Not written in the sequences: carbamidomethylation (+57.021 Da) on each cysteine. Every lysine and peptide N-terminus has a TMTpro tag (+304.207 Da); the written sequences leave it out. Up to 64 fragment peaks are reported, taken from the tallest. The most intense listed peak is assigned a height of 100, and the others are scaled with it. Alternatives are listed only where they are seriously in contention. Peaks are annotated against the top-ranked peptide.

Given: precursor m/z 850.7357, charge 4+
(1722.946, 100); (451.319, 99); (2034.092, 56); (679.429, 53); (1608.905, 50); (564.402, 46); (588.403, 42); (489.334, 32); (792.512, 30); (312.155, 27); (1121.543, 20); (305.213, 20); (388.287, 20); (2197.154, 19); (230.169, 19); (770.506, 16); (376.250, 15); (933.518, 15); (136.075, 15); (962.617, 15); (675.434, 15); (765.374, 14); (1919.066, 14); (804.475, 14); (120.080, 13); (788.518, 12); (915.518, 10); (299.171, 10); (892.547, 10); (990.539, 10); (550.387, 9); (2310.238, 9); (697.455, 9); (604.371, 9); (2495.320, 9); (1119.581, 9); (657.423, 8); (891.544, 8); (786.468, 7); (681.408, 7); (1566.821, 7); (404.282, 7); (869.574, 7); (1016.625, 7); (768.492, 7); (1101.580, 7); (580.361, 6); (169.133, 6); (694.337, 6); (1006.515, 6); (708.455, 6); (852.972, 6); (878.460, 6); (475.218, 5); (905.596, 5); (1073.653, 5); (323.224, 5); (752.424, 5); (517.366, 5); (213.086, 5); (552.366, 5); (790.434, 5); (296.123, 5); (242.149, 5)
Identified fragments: 451.319 y1 +K | 564.402 y2 +L | 679.429 y3 +D | 792.512 y4 +L | 905.596 y5 +L | 962.617 y6 +G | 376.250 b1 +A | 489.334 b2 +L | 588.403 b3 +V | 675.434 b4 +S | 804.475 b5 +E | 933.518 b6 +E | 990.539 b7 +G | 1119.581 b8 +E | 1608.905 b10 +GK | 1722.946 b11 +N | 1919.066 b13 +PV | 2034.092 b14 +D | 2197.154 b15 +Y | 2310.238 b16 +I | 2495.320 b18 +QG | 1073.653 y7-NH3 | 657.423 b4-H2O | 786.468 b5-H2O | 1101.580 b8-H2O | 852.972 b11-H2O²⁺ | 242.149 int(IQ) | 299.171 int(IQG) | 312.155 int(PVD) | 475.218 int(PVDY) | 604.371 int(GKN) | 136.075 immonium Y | 305.213 tag ion
Ranked matches:
- ALVSEEGEGKNPVDYIQGLLDLK 0.99
Theoretical neutral mass: 3398.9119 Da; Share of listed intensity explained: 74%; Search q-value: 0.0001; Observed mass: 3398.914 Da
Another precursor seems to contribute: VLALSVETEYTFPLTEK, 3+, precursor 850.15. Ions: 517.366 b2 | 580.361 y2 | 681.408 y3 | 788.518 b5 | 891.544 y5 | 1016.625 b7

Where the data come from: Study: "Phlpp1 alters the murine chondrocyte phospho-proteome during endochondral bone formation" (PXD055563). The biological source of the sample is Mus musculus. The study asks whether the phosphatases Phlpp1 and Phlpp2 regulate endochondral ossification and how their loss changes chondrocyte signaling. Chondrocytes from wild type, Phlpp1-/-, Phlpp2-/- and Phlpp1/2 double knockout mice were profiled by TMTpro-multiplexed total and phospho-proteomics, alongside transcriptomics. Experimental condition: material: chondrocytes; extract: total protein (unenriched); fraction: 11. Proteins were proteolysed with trypsin. What were the spectra measured on? Orbitrap Fusion Lumos.